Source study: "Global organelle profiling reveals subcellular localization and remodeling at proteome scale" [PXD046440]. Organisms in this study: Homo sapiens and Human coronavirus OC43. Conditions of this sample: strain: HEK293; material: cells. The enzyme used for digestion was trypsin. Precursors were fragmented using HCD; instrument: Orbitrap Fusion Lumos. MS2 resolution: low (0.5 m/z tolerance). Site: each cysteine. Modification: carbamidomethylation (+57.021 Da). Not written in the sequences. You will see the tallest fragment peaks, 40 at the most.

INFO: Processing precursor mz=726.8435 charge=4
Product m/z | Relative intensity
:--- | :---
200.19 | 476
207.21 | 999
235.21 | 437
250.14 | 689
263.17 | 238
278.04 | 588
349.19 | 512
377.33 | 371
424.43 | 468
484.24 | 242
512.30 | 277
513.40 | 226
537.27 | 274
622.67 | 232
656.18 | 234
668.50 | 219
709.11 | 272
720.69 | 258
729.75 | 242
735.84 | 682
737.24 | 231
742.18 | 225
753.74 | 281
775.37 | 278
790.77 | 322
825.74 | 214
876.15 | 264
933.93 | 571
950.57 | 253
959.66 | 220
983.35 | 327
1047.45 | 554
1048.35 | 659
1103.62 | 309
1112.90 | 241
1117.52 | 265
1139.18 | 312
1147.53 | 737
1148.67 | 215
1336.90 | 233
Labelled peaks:
mz,ion
424.43,y3+
537.27,y4+
775.37,y6+
1117.52,y9+
668.50,y11++
737.24,y12++
876.15,y14++
933.93,y15++
622.67,y15+++
983.35,y16++
1047.45,y17++
1147.53,y19++
235.21,b2+
349.19,b3+
512.30,b4+
207.21,a2+
484.24,a4+
Rank 1: AYNYVAQEVDDYHAFQTLTHIYNK picked at isotope +1 (prob. 0.45); alternatively AYNYVAQEVDDYHAFQ[Deamidated]TLTHIYNK (prob. 0.20); alternatively AYNYVAQ[Deamidated]EVDDYHAFQTLTHIYNK (prob. 0.10)
Measured neutral mass: 2903.345 Da (M+1 peak)